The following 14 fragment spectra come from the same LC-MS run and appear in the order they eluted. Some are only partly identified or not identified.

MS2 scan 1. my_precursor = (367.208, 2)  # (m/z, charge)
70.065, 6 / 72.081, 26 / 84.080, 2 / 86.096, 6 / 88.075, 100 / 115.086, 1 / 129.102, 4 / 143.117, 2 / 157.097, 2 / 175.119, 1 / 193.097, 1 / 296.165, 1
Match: unassigned

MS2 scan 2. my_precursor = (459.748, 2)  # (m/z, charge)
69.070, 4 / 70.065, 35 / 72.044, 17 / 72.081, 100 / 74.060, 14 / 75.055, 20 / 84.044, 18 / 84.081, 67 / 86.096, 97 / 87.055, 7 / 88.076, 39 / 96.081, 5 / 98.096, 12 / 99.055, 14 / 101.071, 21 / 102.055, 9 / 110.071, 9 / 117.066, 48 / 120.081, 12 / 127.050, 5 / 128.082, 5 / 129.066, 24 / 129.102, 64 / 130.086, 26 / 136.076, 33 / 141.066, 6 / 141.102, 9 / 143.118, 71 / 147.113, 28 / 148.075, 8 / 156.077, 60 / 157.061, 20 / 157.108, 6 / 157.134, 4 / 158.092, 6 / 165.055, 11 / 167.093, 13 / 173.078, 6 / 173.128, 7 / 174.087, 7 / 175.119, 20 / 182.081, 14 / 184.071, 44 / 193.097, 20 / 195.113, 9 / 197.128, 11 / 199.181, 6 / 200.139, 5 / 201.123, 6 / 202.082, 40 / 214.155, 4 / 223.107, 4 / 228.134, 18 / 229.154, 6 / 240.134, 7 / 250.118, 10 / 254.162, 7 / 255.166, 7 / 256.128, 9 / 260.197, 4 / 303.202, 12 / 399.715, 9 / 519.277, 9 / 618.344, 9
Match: [+57.0215]-SGVVTDGVK (confidence 75%)
Peak identities:
- imm. V, 72.081
- imm. T, 74.060
- imm. K-17, 84.081
- a1, 117.066
- y1-18, 129.102
- y1-17, 130.086
- y1, 147.113
- a2, 174.087
- b2-18, 184.071
- b2, 202.082
- y2-17, 229.154
- y3, 303.202
- y5, 519.277
- y6, 618.344

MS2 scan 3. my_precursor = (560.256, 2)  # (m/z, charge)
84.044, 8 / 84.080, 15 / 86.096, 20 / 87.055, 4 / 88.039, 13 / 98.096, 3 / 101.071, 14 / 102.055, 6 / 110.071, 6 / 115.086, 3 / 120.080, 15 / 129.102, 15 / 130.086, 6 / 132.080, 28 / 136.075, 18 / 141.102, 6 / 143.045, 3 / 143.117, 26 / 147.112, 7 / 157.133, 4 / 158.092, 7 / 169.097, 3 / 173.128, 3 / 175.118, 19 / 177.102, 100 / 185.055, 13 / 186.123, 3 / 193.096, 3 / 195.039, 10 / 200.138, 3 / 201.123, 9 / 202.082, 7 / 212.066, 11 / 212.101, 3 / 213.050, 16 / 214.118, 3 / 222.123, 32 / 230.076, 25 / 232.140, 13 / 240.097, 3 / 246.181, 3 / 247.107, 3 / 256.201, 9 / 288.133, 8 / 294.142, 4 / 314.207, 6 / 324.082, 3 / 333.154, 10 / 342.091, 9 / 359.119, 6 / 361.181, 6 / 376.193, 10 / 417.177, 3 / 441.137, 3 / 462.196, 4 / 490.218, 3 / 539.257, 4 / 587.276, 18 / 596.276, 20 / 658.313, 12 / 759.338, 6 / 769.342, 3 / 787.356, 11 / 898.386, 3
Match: [+57.0215]-FQEAPEEGR (confidence 75%)
Peak identities:
- imm. E-18, 84.044
- imm. Q, 101.071
- imm. E, 102.055
- imm. F, 120.080
- y1-17, 158.092
- y1, 175.118
- a1, 177.102
- y2, 232.140
- y5^2+, 294.142
- b2, 333.154
- y3, 361.181
- b3, 462.196
- y5, 587.276
- y6, 658.313
- y7-18, 769.342
- y7, 787.356
- y8-17, 898.386

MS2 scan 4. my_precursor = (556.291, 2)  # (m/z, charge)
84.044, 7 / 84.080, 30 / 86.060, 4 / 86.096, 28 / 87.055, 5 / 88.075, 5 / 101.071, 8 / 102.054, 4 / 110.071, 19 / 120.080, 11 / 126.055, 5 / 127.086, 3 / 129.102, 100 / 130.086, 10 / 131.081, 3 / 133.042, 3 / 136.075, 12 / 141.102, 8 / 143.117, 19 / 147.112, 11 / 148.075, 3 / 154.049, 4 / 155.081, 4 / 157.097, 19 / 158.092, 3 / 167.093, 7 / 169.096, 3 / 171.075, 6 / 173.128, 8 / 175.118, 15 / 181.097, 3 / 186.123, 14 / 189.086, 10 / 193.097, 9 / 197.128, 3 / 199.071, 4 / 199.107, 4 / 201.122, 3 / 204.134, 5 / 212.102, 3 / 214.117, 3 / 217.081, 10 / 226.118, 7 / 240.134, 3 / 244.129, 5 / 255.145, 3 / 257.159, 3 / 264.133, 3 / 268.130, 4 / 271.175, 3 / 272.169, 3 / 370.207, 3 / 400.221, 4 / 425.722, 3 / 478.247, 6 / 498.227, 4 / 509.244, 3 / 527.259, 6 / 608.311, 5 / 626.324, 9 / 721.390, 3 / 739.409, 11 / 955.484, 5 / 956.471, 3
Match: GVSEIVH[+57.0215]EGK (confidence 65%); GVSEIVHE[+57.0215]GK (confidence 10%)
Peak identities (best match):
- imm. E-18, 84.044
- imm. K-17, 84.080
- imm. L/I, 86.096
- imm. E, 102.054
- imm. H, 110.071
- a2, 129.102
- y1-17, 130.086
- y1, 147.112
- b2, 157.097
- y2-18, 186.123
- internal SE-28, 189.086
- internal SE-18, 199.071
- y2, 204.134
- internal SE, 217.081
- b3-18, 226.118
- b3, 244.129
- y6^2+, 370.207
- y7-18^2+, 425.722
- y8^2+, 478.247
- y4-18, 509.244
- y4, 527.259
- y5-18, 608.311
- y5, 626.324
- y6, 739.409
- y8, 955.484

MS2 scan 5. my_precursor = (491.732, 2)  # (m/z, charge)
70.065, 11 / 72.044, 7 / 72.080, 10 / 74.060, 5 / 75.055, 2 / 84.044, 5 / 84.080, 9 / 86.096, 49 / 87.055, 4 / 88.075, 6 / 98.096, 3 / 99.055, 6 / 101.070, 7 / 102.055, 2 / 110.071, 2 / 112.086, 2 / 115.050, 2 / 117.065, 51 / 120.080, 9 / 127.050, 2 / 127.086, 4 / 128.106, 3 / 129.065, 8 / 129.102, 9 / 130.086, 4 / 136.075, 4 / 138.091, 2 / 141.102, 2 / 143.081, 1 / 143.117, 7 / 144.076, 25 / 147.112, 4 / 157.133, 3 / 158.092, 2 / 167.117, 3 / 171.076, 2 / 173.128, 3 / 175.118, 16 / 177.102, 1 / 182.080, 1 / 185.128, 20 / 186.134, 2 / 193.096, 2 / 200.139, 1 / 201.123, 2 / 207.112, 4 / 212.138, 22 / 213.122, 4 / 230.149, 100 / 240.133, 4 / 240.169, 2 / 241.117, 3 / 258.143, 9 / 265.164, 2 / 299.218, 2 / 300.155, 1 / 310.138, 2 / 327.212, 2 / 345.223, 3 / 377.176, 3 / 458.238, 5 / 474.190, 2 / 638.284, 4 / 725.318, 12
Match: [+57.0215]-SLSFNSDR (confidence 50%)
Peak identities:
- imm. L/I, 86.096
- imm. N, 87.055
- imm. R-17, 112.086
- a1, 117.065
- imm. F, 120.080
- y1-17, 158.092
- internal LS-28, 173.128
- y1, 175.118
- internal LS, 201.123
- a2, 230.149
- b2-18, 240.133
- b2, 258.143
- y3, 377.176
- y4-17, 474.190
- y5, 638.284
- y6, 725.318

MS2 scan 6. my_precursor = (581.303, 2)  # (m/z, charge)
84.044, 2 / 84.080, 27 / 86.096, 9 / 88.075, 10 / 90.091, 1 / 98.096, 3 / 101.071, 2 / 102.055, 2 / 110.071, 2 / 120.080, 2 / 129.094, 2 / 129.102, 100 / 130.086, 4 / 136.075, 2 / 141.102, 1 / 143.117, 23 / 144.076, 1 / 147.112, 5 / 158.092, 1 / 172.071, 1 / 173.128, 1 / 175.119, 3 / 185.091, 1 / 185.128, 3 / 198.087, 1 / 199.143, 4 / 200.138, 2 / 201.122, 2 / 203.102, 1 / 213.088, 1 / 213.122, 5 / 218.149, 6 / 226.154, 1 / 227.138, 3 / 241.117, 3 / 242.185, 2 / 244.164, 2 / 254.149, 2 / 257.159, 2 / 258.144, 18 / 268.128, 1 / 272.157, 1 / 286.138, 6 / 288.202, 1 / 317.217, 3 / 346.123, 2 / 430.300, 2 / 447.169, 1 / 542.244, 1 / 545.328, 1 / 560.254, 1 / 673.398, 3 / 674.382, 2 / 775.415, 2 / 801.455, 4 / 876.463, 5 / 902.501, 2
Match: [+57.0215]-VETTEDLVAK (confidence 70%)
Peak identities:
- imm. E-18, 84.044
- imm. K-17, 84.080
- imm. L/I, 86.096
- imm. E, 102.055
- a1, 129.102
- y1-17, 130.086
- y1, 147.112
- internal TT-18, 185.091
- y2-18, 200.138
- y2-17, 201.122
- internal TT, 203.102
- y2, 218.149
- a2, 258.144
- b2-18, 268.128
- b2, 286.138
- y3, 317.217
- internal TED, 346.123
- y4, 430.300
- internal TTED, 447.169
- y5, 545.328
- y7, 775.415
- y8, 876.463

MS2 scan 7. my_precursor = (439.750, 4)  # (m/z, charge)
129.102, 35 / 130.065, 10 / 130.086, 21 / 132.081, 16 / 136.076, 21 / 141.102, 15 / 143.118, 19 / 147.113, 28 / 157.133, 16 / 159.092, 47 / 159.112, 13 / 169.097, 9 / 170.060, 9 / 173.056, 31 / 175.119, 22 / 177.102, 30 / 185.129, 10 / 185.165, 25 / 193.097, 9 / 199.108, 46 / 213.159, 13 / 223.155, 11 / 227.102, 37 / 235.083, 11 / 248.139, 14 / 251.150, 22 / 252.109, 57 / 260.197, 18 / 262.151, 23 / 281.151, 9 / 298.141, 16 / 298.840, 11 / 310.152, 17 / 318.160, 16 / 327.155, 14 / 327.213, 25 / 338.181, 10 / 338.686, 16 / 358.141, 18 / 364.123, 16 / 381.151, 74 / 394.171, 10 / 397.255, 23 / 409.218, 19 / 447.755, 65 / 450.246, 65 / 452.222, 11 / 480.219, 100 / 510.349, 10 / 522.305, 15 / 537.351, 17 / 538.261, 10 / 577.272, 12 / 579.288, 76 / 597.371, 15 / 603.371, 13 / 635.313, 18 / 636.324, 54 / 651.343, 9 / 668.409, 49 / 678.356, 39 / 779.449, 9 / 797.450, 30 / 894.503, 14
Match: [+57.0215]-GHEVVVIAPEASIHIK (confidence 70%)
Peak identities:
- y1-18, 129.102
- y1-17, 130.086
- internal AP-28, 141.102
- y1, 147.113
- internal IA-28, 157.133
- internal AP, 169.097
- internal IA, 185.129
- internal VI-28, 185.165
- internal PE-28, 199.108
- internal VI, 213.159
- internal IH-28, 223.155
- internal PE, 227.102
- internal IH, 251.150
- b2, 252.109
- y2, 260.197
- internal APE, 298.141
- y8^3+, 298.840
- internal SIH, 338.181
- b3, 381.151
- y3, 397.255
- internal ASIH, 409.218
- y8^2+, 447.755
- a4, 452.222
- b4, 480.219
- b5, 579.288
- y5, 597.371
- internal PEASIH, 635.313
- y6, 668.409
- b6, 678.356
- y7, 797.450
- y8, 894.503

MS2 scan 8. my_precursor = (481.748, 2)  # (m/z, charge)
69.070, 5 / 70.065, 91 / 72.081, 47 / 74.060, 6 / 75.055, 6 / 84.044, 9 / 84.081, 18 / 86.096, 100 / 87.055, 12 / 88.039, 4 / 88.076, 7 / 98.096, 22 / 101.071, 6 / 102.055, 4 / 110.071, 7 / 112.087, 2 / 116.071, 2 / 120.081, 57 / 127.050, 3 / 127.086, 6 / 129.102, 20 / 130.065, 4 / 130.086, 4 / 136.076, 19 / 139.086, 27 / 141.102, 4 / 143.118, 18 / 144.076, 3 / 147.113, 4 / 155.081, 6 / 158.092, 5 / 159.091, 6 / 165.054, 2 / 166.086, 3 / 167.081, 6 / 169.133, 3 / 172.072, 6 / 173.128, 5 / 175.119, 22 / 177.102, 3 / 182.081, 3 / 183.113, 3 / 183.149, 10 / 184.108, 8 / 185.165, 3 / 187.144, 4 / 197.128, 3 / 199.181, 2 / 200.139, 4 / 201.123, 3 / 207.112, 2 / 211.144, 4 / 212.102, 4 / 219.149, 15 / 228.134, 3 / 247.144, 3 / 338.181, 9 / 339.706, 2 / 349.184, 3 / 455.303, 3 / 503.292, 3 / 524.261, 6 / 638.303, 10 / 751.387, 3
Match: [+57.0215]-GPLNWYR (confidence 70%)
Peak identities:
- imm. P, 70.065
- imm. L/I, 86.096
- a1, 87.055
- imm. R-17, 112.087
- imm. Y, 136.076
- y1-17, 158.092
- imm. W, 159.091
- y1, 175.119
- internal PL-28, 183.149
- a2, 184.108
- internal LN-28, 200.139
- internal PL, 211.144
- b2, 212.102
- internal LN, 228.134
- y2, 338.181
- y3, 524.261
- y4, 638.303
- y5, 751.387

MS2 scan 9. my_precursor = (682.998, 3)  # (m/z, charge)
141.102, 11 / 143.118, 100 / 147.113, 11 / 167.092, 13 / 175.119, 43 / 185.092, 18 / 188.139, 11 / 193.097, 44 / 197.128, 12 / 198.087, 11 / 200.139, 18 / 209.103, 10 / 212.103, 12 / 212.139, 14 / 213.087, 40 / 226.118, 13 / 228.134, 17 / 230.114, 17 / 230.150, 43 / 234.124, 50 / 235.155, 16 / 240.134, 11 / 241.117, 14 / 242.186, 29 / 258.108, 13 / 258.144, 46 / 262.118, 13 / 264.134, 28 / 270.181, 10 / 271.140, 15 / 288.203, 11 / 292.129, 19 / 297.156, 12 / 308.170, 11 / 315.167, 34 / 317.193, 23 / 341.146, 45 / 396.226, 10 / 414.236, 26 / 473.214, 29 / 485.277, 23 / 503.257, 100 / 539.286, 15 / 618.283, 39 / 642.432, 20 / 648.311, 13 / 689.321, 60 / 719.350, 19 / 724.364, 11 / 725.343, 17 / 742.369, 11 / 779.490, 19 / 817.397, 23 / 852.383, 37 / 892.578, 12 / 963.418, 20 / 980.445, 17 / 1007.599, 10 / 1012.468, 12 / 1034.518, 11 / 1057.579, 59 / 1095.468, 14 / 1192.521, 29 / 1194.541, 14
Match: [+57.0215]-SLGVAAEGLPDQYADGEAAR (confidence 60%)
Peak identities:
- y1, 175.119
- internal GVA, 228.134
- a2, 230.150
- b2-18, 240.134
- internal AEG, 258.108
- b2, 258.144
- internal LGV, 270.181
- b3-18, 297.156
- b3, 315.167
- y3, 317.193
- internal PDQ, 341.146
- b4-18, 396.226
- b4, 414.236
- y5, 503.257
- y6, 618.283
- y7, 689.321
- b8-18, 724.364
- b8, 742.369
- y8, 852.383
- y9-17, 963.418
- y9, 980.445
- y10, 1095.468
- y11, 1192.521

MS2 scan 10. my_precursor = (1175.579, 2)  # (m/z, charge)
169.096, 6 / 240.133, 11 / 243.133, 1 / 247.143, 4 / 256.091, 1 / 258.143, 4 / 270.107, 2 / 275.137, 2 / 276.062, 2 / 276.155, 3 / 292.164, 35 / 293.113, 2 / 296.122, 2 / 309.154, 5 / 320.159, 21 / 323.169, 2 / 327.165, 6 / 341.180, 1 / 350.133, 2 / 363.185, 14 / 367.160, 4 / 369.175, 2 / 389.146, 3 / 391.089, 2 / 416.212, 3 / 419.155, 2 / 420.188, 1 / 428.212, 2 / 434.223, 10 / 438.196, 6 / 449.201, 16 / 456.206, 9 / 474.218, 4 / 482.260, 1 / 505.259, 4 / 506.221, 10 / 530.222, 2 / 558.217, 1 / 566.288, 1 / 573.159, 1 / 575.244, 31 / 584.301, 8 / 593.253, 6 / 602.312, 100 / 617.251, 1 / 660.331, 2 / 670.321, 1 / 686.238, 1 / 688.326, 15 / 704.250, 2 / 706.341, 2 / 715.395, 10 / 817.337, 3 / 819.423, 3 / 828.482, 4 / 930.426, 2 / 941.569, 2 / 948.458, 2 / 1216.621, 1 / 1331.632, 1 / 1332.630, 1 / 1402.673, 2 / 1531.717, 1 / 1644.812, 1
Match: [+57.0215]-VYEGSILEADC[+57.0215]DILIPAASEK (confidence 75%)
Peak identities:
- internal PA, 169.096
- internal PAA, 240.133
- internal LE, 243.133
- y2-18, 258.143
- internal DC[+57.0215], 276.062
- y2, 276.155
- a2, 292.164
- internal YE, 293.113
- b2, 320.159
- internal PAAS, 327.165
- internal YEG, 350.133
- y3, 363.185
- internal C[+57.0215]DI, 389.146
- internal DC[+57.0215]D, 391.089
- y4-18, 416.212
- y4, 434.223
- b3, 449.201
- internal PAASE, 456.206
- y5, 505.259
- b4, 506.221
- b5-18, 575.244
- y6-18, 584.301
- b5, 593.253
- y6, 602.312
- b6-18, 688.326
- b6, 706.341
- y7, 715.395
- b7, 819.423
- y8, 828.482
- y9, 941.569
- b8, 948.458
- y11, 1216.621
- y12, 1331.632
- y12 M+1, 1332.630
- y13, 1402.673
- y14, 1531.717
- y15, 1644.812

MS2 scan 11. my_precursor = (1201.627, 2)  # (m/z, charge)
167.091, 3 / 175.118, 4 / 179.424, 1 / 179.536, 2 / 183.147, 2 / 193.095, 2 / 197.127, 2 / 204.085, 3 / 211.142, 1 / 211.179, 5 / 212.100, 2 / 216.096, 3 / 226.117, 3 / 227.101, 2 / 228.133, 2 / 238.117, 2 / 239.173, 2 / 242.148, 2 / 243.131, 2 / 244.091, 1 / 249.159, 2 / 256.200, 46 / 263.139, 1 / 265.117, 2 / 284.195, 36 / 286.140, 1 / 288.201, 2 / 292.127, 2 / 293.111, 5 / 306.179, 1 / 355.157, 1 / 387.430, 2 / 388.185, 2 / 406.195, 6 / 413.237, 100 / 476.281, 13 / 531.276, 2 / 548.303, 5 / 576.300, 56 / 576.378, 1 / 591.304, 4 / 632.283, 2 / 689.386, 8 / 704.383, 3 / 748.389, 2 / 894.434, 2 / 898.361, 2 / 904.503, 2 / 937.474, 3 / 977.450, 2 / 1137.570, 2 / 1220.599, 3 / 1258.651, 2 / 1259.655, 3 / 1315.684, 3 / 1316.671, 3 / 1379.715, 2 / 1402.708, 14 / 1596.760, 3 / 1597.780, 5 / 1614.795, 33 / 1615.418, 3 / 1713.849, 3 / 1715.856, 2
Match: [+57.0215]-IIEYLVPDSGPEQSLLDTSLR (confidence 75%)
Peak identities:
- y1, 175.118
- internal VP, 197.127
- internal QS, 216.096
- internal PE, 227.101
- internal IE, 243.131
- a2, 256.200
- internal EY-28, 265.117
- b2, 284.195
- y2, 288.201
- internal EY, 293.111
- internal PEQ, 355.157
- internal IEY-18, 388.185
- internal IEY, 406.195
- b3, 413.237
- y4, 476.281
- a4, 548.303
- b4, 576.300
- y5, 591.304
- b5, 689.386
- y6, 704.383
- y8, 904.503
- y11, 1258.651
- y11 M+1, 1259.655
- y12, 1315.684
- y13, 1402.708
- y15-18, 1596.760
- y15-17, 1597.780
- y15, 1614.795
- y16, 1713.849

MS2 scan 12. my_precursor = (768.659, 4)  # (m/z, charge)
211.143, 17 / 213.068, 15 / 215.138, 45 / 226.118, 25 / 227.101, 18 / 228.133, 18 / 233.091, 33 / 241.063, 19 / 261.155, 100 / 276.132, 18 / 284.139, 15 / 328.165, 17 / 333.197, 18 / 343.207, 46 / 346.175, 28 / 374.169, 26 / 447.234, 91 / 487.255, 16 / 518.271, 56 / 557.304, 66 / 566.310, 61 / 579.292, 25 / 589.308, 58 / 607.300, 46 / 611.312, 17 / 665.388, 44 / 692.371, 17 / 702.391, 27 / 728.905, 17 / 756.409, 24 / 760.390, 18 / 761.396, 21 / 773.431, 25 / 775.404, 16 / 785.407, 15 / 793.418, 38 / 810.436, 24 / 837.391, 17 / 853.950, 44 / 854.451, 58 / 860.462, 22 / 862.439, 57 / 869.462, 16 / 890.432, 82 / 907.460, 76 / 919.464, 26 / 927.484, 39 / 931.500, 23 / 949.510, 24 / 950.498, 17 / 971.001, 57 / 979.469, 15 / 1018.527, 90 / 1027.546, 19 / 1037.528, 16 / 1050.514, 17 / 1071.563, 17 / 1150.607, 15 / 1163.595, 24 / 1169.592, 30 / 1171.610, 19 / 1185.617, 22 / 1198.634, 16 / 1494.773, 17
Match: C[+39.9949]PLPRPWKLSFSYGRALQASALAAWGGK (confidence 70%)
Peak identities:
- internal PL, 211.143
- a2, 213.068
- b2, 241.063
- y3, 261.155
- internal PW, 284.139
- y4, 447.234
- y5, 518.271
- b9-18^2+, 557.304
- b9^2+, 566.310
- y6, 589.308
- b5, 607.300
- internal PRPWK, 665.388
- y7, 702.391
- y15^2+, 728.905
- y8-17, 756.409
- y8, 773.431
- y16^2+, 810.436
- y17^2+, 853.950
- y17^2+ M+1, 854.451
- y9, 860.462
- a7, 862.439
- b7, 890.432
- y18^2+, 927.484
- y10, 931.500
- y19^2+, 971.001
- b8, 1018.527
- y20^2+, 1027.546
- b21^2+, 1185.617

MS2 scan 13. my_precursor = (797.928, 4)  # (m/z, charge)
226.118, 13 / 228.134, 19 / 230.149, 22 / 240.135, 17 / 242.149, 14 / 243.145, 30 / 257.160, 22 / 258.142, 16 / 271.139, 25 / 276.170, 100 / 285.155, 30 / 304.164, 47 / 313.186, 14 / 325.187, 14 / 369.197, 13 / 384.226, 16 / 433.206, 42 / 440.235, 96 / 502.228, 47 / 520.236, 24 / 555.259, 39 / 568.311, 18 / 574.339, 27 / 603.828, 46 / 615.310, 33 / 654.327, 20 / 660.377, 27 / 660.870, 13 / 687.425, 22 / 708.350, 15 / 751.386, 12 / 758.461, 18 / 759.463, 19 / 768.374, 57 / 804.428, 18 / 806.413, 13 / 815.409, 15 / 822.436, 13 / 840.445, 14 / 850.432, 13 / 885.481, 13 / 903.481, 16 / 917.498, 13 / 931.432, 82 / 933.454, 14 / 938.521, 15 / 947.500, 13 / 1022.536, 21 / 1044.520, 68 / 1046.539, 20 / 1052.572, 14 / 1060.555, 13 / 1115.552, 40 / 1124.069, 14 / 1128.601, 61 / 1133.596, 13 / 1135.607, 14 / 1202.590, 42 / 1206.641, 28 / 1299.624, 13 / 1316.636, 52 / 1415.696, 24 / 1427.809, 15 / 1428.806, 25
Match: [+57.0215]-VFESIGKFGLALAVAGGVVNSALYNVDAGHR (confidence 70%)
Peak identities:
- internal VAG, 228.134
- internal SIG-18, 240.135
- internal GLA, 242.149
- internal SIG, 258.142
- a2, 276.170
- internal VAGG, 285.155
- b2, 304.164
- internal VVN, 313.186
- y3, 369.197
- b3, 433.206
- y4, 440.235
- b4-18, 502.228
- b4, 520.236
- y5, 555.259
- b10^2+, 568.311
- b11^2+, 603.828
- b5-18, 615.310
- y6, 654.327
- b12^2+, 660.377
- y13^2+, 708.350
- y7, 768.374
- y17^2+, 850.432
- y8, 931.432
- b8-18, 947.500
- b9, 1022.536
- y9, 1044.520
- y10, 1115.552
- b10, 1135.607
- y11, 1202.590
- b11, 1206.641
- y12-17, 1299.624
- y12, 1316.636
- y13, 1415.696

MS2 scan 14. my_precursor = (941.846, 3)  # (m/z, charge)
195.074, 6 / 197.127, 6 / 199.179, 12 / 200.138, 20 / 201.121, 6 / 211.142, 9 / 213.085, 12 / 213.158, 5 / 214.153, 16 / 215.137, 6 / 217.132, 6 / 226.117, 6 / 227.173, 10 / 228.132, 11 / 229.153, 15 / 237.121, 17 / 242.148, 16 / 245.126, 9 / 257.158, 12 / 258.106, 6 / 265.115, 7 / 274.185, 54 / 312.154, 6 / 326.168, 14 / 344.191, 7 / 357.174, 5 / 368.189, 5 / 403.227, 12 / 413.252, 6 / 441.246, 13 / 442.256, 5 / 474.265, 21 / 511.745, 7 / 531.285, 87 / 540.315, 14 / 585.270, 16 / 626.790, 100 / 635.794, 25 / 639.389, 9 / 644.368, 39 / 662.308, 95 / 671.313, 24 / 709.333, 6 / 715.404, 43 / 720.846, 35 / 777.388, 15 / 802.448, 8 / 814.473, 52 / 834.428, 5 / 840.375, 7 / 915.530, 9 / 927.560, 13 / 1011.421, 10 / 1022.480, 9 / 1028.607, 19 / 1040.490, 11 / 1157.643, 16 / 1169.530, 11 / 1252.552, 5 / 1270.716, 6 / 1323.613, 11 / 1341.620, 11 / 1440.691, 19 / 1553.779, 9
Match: [+57.0215]-IAGC[+57.0215]LHMTVETAVLIETLVALGAEVR (confidence 35%); IAGC[+57.0215]LH[+57.0215]MTVETAVLIETLVALGAEVR (confidence 20%)
Peak identities (best match):
- internal TL-18, 197.127
- internal LI-28, 199.179
- internal TV, 201.121
- internal VL, 213.158
- a2, 214.153
- internal TL, 215.137
- internal LI, 227.173
- b2, 242.148
- y2-17, 257.158
- internal GAE, 258.106
- y2, 274.185
- internal GAEV, 357.174
- y3, 403.227
- y4, 474.265
- b9-18^2+, 511.745
- y5, 531.285
- b10^2+, 585.270
- b11-18^2+, 626.790
- b11^2+, 635.794
- y6, 644.368
- b12-18^2+, 662.308
- b12^2+, 671.313
- b6, 709.333
- y7, 715.404
- b13^2+, 720.846
- b14^2+, 777.388
- y8, 814.473
- b7, 840.375
- y9, 927.560
- b9-18, 1022.480
- y10, 1028.607
- b9, 1040.490
- y11, 1157.643
- b10, 1169.530
- y12, 1270.716
- b12-18, 1323.613
- b12, 1341.620
- b13, 1440.691
- b14, 1553.779

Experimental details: Sample conditions: genotype: wild type. The proteins were cleaved with trypsin. Fragmentation was done with HCD.